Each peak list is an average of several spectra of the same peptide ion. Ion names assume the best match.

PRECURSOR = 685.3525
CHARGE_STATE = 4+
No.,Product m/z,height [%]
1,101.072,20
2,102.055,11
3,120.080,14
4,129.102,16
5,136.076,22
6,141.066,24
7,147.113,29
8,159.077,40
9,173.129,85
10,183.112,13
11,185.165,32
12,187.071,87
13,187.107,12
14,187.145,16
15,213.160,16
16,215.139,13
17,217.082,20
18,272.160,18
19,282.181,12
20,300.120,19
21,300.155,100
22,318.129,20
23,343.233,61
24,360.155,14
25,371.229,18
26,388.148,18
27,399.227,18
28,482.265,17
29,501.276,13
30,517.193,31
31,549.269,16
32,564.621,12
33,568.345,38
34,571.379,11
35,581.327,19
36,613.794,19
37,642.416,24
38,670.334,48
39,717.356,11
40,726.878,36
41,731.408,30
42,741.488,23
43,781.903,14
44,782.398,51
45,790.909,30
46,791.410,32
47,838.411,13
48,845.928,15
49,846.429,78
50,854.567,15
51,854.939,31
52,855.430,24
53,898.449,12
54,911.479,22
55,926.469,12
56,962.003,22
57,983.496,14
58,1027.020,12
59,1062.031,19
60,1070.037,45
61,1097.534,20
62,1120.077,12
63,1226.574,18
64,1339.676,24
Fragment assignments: 147.11 (y1); 343.23 (y3); 568.35 (y5); 731.41 (y6); 846.43 (y7); 983.50 (y8); 1097.53 (y9); 549.27 (y9^2); 1226.57 (y10); 613.79 (y10^2); 1339.68 (y11); 670.33 (y11^2); 726.88 (y12^2); 790.91 (y13^2); 855.43 (y14^2); 1027.02 (y17^2); 1120.08 (y19^2); 187.07 (b2); 300.16 (b3); 399.23 (b4); 129.10 (y1-18); 781.90 (y13-18^2); 782.40 (y13-17^2); 1062.03 (y18-17^2); 482.27 (b5-18); 581.33 (b6-18); 898.45 (b9-18); 159.08 (a2); 272.16 (a3); 371.23 (a4); 185.17 (int(LV-28)); 187.11 (int(VS)); 187.15 (int(TL-28)); 213.16 (int(LV)); 215.14 (int(TL)); 217.08 (int(SE)); 300.12 (int(SET-18)); 318.13 (int(SET)); 101.07 (Q immonium); 102.06 (E immonium); 136.08 (Y immonium); 791.41 (y13^2 isotope)
Interpretation: GELVTVSETLQ[+0.9840]QILENHDYPQPVK - 65% / GELVTVSETLQQ[+0.9840]ILENHDYPQPVK - 35%
The site of the modification is ambiguous.
Source protein: 33 kDa chaperonin (hslO, P0A6Y5)

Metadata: Biological source: Escherichia coli. The peptide ions were fragmented by HCD.